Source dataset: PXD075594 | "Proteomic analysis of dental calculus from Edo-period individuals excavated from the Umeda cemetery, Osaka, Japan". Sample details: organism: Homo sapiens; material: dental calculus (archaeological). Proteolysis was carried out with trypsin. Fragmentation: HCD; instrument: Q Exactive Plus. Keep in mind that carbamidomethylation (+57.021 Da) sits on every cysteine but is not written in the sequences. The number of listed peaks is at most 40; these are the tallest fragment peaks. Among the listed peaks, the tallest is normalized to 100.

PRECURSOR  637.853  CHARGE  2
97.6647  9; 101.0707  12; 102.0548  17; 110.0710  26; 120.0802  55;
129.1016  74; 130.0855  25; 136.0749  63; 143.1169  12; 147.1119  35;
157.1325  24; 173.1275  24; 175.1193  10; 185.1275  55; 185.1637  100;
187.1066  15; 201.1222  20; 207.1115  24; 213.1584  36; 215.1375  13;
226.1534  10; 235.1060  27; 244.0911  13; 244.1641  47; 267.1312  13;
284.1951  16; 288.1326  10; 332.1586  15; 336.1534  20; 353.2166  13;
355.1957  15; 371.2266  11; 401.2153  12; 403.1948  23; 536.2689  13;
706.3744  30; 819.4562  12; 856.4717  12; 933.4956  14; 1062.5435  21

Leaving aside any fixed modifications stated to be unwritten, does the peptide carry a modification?
No modifications to list.

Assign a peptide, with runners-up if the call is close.
1. VIENIGIYEPK: 0.99

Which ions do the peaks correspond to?
147.1119 = y1 | 244.1641 = y2 | 536.2689 = y4 | 706.3744 = y6 | 819.4562 = y7 | 933.4956 = y8 | 1062.5435 = y9 | 213.1584 = b2 | 129.1016 = y1-H2O | 130.0855 = y1-NH3 | 226.1534 = y2-H2O | 355.1957 = y3-H2O | 185.1637 = a2 | 244.0911 = int(EN) | 284.1951 = int(IGI) | 102.0548 = immonium E | 136.0749 = immonium Y

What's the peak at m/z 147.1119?
m/z 147.1119, ion y1, the last residue (K), charge 1+.

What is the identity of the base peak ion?
The ion a2 accounts for m/z 185.1637: the first 2 residues (VI), charge 1+, minus CO.

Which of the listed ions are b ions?
b2.